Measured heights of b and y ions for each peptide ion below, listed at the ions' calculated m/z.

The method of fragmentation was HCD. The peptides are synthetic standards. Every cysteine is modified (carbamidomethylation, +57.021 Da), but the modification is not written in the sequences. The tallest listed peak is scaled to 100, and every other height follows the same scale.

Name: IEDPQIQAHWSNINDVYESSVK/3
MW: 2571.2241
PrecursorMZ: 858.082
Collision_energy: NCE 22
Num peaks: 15
243.134 67 b2
358.161 58 b3
696.356 17 b6
712.351 17 y6
766.878 17 b13²⁺
824.415 17 b7
839.397 8 y14²⁺
874.916 17 y15²⁺
926.447 8 y8
938.945 25 y16²⁺
995.487 17 y17²⁺
1040.490 17 y9
1108.043 83 y19²⁺
1165.556 100 y20²⁺
1230.077 17 y21²⁺

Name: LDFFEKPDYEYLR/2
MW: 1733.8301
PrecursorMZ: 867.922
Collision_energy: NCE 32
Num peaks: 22
175.119 8 y1
229.118 13 b2
288.203 1 y2
376.187 25 b3
451.266 6 y3
478.230 3 y7²⁺
523.255 4 b4
542.277 9 y8²⁺
580.309 2 y4
606.798 1 y9²⁺
652.298 4 b5
680.333 5 y10²⁺
743.372 25 y5
753.867 14 y11²⁺
811.380 5 y12²⁺
858.399 5 y6
955.452 100 y7
992.472 1 b8
1083.547 22 y8
1212.589 19 y9
1359.658 8 y10
1506.726 2 y11

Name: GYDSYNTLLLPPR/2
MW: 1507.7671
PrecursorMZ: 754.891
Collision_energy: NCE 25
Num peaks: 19
175.119 3 y1
221.092 3 b2
272.172 2 y2
336.119 3 b3
369.224 100 y3
423.151 3 b4
482.309 15 y4
586.214 2 b5
595.393 11 y5
708.477 7 y6
801.305 2 b7
809.524 7 y7
914.389 3 b8
923.567 13 y8
1027.473 6 b9
1086.631 5 y9
1140.557 10 b10
1173.663 4 y10
1288.690 4 y11

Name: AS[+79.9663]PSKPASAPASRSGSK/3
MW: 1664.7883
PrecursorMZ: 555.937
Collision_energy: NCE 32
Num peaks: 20
147.113 5 y1
234.145 1 y2
239.043 7 b2
311.169 3 y6²⁺
395.214 100 y8²⁺
430.733 8 y9²⁺
474.249 5 y10²⁺
509.767 3 y11²⁺
558.294 57 y12²⁺
621.331 16 y6
622.341 14 y13²⁺
665.857 11 y14²⁺
692.369 20 y7
714.384 15 y15²⁺
789.421 76 y8
860.458 5 y9
877.382 2 b9
947.490 5 y10
1018.528 2 y11
1115.580 11 y12

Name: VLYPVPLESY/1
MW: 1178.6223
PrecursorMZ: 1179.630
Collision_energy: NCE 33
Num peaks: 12
182.081 8 y1
213.160 12 b2
269.113 4 y2
376.223 9 b3
398.156 8 y3
473.276 11 b4
511.240 3 y4
572.344 3 b5
608.293 100 y5
707.361 2 y6
804.414 11 y7
967.477 6 y8

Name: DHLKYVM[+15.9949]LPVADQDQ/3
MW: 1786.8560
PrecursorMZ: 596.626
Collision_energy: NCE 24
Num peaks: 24
147.076 100 y1
253.093 17 b2
262.103 82 y2
366.177 11 b3
390.162 5 y3
452.223 4 b7²⁺
494.272 4 b4
505.189 5 y4
508.765 28 b8²⁺
557.292 30 b9²⁺
576.226 5 y5
606.826 90 b10²⁺
642.344 80 b11²⁺
657.336 3 b5
699.858 69 b12²⁺
756.404 7 b6
763.887 38 b13²⁺
772.347 5 y7
821.401 67 b14²⁺
903.439 9 b7
1016.523 37 b8
1212.645 9 b10
1283.682 3 b11
1398.709 2 b12